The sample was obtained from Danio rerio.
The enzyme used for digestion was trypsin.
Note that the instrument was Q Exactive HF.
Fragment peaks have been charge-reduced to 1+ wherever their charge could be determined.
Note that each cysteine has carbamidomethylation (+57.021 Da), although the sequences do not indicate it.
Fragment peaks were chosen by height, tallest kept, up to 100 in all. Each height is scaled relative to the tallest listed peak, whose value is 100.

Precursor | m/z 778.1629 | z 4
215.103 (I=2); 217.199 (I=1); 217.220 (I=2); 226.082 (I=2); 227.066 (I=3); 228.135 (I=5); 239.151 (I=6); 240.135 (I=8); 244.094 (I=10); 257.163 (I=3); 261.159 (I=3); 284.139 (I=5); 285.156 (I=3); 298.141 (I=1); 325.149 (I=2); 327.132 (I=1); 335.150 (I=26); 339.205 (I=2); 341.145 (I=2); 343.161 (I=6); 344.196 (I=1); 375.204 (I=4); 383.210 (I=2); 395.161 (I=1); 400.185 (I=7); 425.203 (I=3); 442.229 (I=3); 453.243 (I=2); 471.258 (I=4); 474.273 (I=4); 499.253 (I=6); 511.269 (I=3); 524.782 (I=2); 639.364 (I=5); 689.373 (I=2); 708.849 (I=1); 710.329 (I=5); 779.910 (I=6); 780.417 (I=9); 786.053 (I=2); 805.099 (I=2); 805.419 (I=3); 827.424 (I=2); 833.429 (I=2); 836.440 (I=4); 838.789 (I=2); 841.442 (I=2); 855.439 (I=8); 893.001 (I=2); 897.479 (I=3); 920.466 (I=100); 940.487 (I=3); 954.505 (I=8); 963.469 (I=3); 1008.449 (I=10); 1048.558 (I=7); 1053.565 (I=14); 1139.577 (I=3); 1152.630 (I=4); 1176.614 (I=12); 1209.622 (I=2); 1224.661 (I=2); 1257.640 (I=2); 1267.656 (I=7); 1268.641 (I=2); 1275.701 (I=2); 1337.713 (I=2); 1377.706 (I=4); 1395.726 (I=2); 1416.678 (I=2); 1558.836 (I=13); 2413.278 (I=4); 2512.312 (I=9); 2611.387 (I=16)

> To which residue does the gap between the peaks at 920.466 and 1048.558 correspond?
Observed difference: 128.092. Matching residue: lysine (K). Residue mass: 128.095.

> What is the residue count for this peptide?
27 residues in total.

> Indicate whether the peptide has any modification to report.
Modifications to report: none.

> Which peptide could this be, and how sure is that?
GVQDVVVGEGTHFLIPWVQKPIIFDCR 0.99

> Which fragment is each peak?
internal-DV 215.10 | internal-VQ 228.14 | internal-QD 244.09 | a3 257.16 | internal-FL 261.16 | internal-PW 284.14 | b3 285.16 | y2 335.15 | internal-VQD 343.16 | internal-PWV 383.21 | b4 400.19 | internal-VQDV 442.23 | a5 471.26 | b5 499.25 | internal-PWVQ 511.27 | y8²⁺ 524.78 | internal-PWVQK 639.36 | y5 710.33 | y12²⁺ 779.91 | y12²⁺ isotope 780.42 | y20³⁺ 805.10 | y13²⁺ 836.44 | y14²⁺ 893.00 | y7 920.47 | b10 940.49 | y8 1048.56 | y9 1176.61 | y10 1275.70 | y12 1558.84 | y20 2413.28 | y21 2512.31 | y22 2611.39

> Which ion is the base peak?
It is y7 at m/z 920.466: the last 7 residues (PIIFDCR), charge 1+.